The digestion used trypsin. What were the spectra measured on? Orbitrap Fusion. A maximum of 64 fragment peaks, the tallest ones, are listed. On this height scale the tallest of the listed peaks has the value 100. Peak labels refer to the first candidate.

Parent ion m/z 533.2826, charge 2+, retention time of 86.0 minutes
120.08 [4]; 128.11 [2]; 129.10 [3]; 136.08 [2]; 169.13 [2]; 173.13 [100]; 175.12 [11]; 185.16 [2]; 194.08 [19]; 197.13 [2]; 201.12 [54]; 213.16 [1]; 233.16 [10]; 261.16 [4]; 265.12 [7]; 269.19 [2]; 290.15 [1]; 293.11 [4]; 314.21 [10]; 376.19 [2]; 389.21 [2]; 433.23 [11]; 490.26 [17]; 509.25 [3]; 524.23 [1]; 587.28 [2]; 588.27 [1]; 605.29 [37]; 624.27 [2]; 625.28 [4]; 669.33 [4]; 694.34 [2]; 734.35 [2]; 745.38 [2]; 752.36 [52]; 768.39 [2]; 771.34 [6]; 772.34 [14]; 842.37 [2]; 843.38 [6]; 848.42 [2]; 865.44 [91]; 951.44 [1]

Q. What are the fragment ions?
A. 175.12 -> y1, 290.15 -> y2, 389.21 -> y3, 490.26 -> y4, 605.29 -> y5, 752.36 -> y6, 865.44 -> y7, 433.23 -> y7(2+), 201.12 -> b2, 314.21 -> b3, 587.28 -> y5-H2O, 588.27 -> y5-NH3, 734.35 -> y6-H2O, 848.42 -> y7-NH3, 173.13 -> a2, 185.16 -> internal VL-CO, 213.16 -> internal VL, 233.16 -> internal LF-CO, 261.16 -> internal LF, 376.19 -> internal LFD, 120.08 -> immonium F

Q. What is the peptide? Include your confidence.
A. TVLFDTVDR (secure)

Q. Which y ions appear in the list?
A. y1, y2, y3, y4, y5, y6 and y7.

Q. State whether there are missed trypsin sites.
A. No, none.